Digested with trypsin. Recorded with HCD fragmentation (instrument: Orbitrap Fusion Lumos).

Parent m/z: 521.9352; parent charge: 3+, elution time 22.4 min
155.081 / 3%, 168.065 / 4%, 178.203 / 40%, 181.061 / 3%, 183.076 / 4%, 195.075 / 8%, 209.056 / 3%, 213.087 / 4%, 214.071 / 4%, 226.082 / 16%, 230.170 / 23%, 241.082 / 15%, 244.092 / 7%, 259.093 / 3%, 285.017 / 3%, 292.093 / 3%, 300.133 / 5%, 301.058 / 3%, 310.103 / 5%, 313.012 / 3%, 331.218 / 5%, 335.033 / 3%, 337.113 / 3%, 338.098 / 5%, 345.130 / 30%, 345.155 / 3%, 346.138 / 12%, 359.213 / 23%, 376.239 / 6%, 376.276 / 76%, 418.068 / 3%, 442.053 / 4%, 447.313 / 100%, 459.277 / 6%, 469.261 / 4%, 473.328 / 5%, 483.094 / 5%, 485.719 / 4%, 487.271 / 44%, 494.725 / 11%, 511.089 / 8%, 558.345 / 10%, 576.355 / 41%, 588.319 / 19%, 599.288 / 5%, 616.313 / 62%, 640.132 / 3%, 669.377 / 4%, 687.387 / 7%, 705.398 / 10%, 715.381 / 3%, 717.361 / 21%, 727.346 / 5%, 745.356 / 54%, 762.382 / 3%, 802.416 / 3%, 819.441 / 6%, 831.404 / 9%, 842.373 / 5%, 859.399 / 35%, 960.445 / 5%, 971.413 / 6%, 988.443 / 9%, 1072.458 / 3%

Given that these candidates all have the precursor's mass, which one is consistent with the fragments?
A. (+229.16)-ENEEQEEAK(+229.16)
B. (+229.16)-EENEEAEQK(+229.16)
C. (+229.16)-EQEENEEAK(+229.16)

C

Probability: 0.99
Fragment assignments:
447.313  y2
376.276  y1
616.313  b3
745.356  b4
487.271  b2
576.355  y3
859.399  b5
359.213  b1
230.170  tag ion
717.361  a4
588.319  a3
226.082  int. EN-H2O
241.082  int. EE-H2O
558.345  y3-H2O
705.398  y4
988.443  b6
831.404  a5
687.387  y4-H2O
244.092  int. EN
459.277  a2
819.441  y5
971.413  b6-NH3
331.218  a1
842.373  b5-NH3
599.288  b3-NH3
727.346  b4-H2O
960.445  a6
469.261  b2-H2O
802.416  y5-NH3
259.093  int. EE